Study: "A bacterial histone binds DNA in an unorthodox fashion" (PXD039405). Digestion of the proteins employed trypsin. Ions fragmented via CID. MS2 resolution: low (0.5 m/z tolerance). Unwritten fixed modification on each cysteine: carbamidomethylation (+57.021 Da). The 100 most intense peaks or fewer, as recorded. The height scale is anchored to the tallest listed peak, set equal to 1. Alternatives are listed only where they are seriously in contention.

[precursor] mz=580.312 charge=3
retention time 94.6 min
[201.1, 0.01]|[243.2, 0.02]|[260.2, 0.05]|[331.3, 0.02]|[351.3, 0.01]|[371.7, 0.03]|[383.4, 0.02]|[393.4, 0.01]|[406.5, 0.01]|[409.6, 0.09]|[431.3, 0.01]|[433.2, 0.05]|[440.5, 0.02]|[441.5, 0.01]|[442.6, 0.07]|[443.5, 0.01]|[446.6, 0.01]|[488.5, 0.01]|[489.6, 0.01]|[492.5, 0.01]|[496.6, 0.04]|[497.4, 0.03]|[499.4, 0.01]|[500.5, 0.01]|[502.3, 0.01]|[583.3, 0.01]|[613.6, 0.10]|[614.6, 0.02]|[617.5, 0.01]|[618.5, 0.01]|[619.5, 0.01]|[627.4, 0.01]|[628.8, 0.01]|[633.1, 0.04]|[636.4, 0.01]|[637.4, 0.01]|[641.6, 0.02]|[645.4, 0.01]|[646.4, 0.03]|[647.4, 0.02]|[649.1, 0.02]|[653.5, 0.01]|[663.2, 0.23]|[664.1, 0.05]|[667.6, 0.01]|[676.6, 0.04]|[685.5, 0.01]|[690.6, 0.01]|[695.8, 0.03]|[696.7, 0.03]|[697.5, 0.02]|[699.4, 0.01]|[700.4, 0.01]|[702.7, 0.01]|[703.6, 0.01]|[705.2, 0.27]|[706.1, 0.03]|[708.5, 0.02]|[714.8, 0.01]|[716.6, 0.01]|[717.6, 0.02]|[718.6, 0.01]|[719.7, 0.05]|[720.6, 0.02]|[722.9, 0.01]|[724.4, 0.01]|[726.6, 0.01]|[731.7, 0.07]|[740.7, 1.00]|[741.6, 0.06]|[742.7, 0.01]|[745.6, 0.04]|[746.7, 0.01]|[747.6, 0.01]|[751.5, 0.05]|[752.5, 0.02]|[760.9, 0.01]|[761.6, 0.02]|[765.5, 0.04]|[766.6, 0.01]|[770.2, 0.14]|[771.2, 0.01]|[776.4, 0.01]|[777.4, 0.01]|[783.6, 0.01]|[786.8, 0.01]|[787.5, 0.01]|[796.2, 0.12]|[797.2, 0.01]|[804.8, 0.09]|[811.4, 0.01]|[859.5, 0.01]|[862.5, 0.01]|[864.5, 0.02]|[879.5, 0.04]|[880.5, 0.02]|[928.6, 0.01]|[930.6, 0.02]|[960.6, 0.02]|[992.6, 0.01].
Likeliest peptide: MQAGSVSDVVGHTPLIK
Chance of being right: 0.99
Elemental formula: C75H127N21O24S
Share of listed intensity explained: 40%
Cleavages seen: 6 of 16
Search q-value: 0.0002
From protein: CysM protein (cysM, Q6MM94)
Species: Bdellovibrio bacteriovorus
Residues the ladder does not order: Q2-A3, V6-V9, G11-K17
Peak assignments:
765.5	y7
864.5	y8
633.1	y12²⁺
676.6	y13²⁺
705.2	y14²⁺
804.8	y16²⁺
331.3	b3
740.7	y15²⁺ or b15²⁺
766.6	y7 iso1